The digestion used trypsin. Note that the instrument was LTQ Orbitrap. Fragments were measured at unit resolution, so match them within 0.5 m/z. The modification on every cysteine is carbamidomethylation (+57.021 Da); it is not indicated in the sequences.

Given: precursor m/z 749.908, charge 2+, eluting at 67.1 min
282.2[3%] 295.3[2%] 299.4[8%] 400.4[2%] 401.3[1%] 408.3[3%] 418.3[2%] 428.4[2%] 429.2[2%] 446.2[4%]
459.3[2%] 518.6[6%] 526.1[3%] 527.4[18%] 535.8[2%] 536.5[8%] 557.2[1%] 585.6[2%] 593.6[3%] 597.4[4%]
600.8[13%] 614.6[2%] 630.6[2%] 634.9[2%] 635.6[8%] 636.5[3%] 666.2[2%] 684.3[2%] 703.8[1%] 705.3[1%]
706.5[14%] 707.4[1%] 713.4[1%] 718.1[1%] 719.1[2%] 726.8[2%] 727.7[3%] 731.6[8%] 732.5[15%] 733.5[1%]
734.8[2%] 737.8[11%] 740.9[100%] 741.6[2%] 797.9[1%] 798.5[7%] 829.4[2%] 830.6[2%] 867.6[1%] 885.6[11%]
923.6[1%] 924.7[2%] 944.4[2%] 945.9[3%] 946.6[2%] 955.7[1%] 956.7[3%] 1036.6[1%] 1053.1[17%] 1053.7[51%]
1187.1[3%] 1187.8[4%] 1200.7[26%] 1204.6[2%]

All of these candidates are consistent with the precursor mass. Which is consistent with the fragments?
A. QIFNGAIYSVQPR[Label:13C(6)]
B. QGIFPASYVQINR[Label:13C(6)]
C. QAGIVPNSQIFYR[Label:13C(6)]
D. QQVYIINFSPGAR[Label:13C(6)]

Candidate B, QGIFPASYVQINR[Label:13C(6)]. b and y ions matched to peaks: 0 for A, 15 for B, 1 for C and 1 for D.

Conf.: 99%
Interpreted peaks:
* 282.2 = b3-NH3
* 295.3 = y2
* 299.4 = b3
* 408.3 = y3
* 428.4 = b4-H2O
* 429.2 = b4-NH3
* 446.2 = b4
* 527.4 = y9++
* 536.5 = y4
* 597.4 = b6-NH3
* 600.8 = y10++
* 635.6 = y5
* 636.5 = y5 isotope
* 740.9 = precursor-H2O++
* 798.5 = y6
* 885.6 = y7
* 956.7 = y8
* 1053.7 = y9
* 1187.8 = b11-NH3
* 1200.7 = y10